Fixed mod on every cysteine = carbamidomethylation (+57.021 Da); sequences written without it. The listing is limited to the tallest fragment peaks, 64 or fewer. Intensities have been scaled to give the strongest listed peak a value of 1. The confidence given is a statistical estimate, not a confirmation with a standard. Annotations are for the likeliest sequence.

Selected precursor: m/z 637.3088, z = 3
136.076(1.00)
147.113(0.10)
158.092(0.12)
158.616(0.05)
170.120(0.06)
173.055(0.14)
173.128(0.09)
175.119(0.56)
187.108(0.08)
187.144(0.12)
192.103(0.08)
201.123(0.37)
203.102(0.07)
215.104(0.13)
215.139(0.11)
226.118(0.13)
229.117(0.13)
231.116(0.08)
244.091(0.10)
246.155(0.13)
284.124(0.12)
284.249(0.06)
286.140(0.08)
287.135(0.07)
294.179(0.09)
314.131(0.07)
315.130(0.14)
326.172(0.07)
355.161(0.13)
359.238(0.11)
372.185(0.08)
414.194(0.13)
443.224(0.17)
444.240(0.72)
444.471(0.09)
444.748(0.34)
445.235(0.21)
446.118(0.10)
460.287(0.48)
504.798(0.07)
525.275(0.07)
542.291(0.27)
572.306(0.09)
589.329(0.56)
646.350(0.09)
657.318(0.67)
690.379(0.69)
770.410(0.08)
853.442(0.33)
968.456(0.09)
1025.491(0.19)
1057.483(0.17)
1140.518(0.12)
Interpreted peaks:
175.119: y1+ +R
246.155: y2+ +A
359.238: y3+ +L
460.287: y4+ +T
589.329: y5+ +E
690.379: y6+ +T
853.442: y7+ +Y
968.456: y8+ +D
1025.491: y9+ +G
1140.518: y10+ +D
372.185: b4+
443.224: b5+ +A
542.291: b6+ +V
657.318: b7+ +D
770.410: b8+ +I
1057.483: b11+ +DGD
158.092: y1-NH3+
572.306: y5-NH3+
226.118: b2-H2O+
284.124: b3-NH3+
355.161: b4-NH3+
525.275: b6-NH3+
173.055: int DG
187.108: int VD-CO
187.144: int TL-CO
201.123: int DI-CO
215.104: int VD
215.139: int TL
229.117: int DI
244.091: int DGA
286.140: int AVD
315.130: int DGAA
136.076: immonium Y
ID: KDGAAVDIDGDYTETLAR (confidence 99%)
Elemental formula: C80H128N22O32; Error: -1.0 ppm; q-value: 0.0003; Order not shown by the fragments: K1-A4

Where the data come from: Peptides were generated by digestion with trypsin. Fragmentation: HCD; instrument: Q Exactive.